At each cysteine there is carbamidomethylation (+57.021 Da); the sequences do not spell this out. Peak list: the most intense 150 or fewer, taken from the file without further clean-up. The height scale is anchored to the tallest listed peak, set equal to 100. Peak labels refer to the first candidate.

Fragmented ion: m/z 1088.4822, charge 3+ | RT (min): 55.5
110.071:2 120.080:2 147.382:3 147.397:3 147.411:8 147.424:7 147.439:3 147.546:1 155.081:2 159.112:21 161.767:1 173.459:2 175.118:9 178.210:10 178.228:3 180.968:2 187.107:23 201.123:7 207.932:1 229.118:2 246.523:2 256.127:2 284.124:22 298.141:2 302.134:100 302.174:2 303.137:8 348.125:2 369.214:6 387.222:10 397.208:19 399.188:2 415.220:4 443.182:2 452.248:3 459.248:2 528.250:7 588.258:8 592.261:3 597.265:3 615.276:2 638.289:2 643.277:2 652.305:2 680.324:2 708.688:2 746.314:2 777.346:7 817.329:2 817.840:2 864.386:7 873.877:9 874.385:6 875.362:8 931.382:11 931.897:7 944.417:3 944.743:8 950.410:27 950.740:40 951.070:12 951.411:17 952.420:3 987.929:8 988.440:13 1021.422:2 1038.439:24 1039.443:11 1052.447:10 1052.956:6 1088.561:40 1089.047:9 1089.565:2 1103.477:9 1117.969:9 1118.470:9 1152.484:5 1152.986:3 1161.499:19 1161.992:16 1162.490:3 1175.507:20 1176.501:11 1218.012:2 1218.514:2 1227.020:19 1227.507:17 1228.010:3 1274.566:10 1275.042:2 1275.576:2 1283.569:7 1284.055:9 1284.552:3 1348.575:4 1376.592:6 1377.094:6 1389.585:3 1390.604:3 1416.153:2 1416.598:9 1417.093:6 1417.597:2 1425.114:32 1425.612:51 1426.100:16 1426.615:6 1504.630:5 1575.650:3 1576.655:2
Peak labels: 175.118 is y1 +R | 592.261 is y5 | 777.346 is y7 +AN | 864.386 is y8 +S | 1038.439 is y10 +SS | 1175.507 is y11 +H | 588.258 is y11++ | 1274.566 is y12 +V | 1389.585 is y13 +D | 1504.630 is y14 +D | 817.329 is y15++ +E | 873.877 is y16++ +L | 931.382 is y17++ +D | 987.929 is y18++ +I | 1052.447 is y19++ +E | 1117.969 is y20++ +M | 1161.499 is y21++ +S | 1227.020 is y22++ +M | 1283.569 is y23++ +L | 1376.592 is y25++ +GE | 1425.114 is y26++ +P | 187.107 is b2 +SV | 302.134 is b3 +D | 415.220 is b4 +L | 1021.422 is y10-NH3 | 1152.484 is y21-H2O++ | 1218.012 is y22-H2O++ | 1275.042 is y23-NH3++ | 1416.598 is y26-NH3++ | 284.124 is b3-H2O | 397.208 is b4-H2O | 680.324 is b7-H2O | 159.112 is a2 | 387.222 is a4 | 155.081 is internal PG | 201.123 is internal DL-CO | 229.118 is internal DL | 348.125 is internal SME | 528.250 is internal PGELM | 615.276 is internal PGELMS | 110.071 is imm. H | 303.137 is b3 isotope | 817.840 is y15++ isotope | 874.385 is y16++ isotope | 931.897 is y17++ isotope | 988.440 is y18++ isotope | 1039.443 is y10 isotope | 1052.956 is y19++ isotope | 1118.470 is y20++ isotope | 1152.986 is y21-H2O++ isotope | 1161.992 is y21++ isotope | 1162.490 is y21++ 2nd isotope | 1176.501 is y11 isotope | 1218.514 is y22-H2O++ isotope | 1227.507 is y22++ isotope | 1228.010 is y22++ 2nd isotope | 1275.576 is y12 isotope | 1284.055 is y23++ isotope | 1284.552 is y23++ 2nd isotope | 1377.094 is y25++ isotope | 1390.604 is y13 isotope | 1417.093 is y26-NH3++ isotope | 1417.597 is y26-NH3++ 2nd isotope | 1425.612 is y26++ isotope | 1426.100 is y26++ 2nd isotope | 1426.615 is y26++ 3rd isotope
Proposed peptide: SVDLPGELMSMEIDLEDDVHSSSANNTSDR
Estimated confidence: almost certain
Other possibilities: none
Modifications: none
Precursor error: +0.2 ppm
Intensity explained: 72%
Bond coverage: 22 of 29
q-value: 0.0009
Observed mass: 3262.425 Da
Order not fixed by the main ion series: S1-V2, G6-E7, A24-N25, N26-D29

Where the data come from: Recorded for this sample: run type: standard; material: synthetic tryptic peptide pool. Acquired on Orbitrap Fusion ETD with HCD. Origin: chemical peptide synthesis.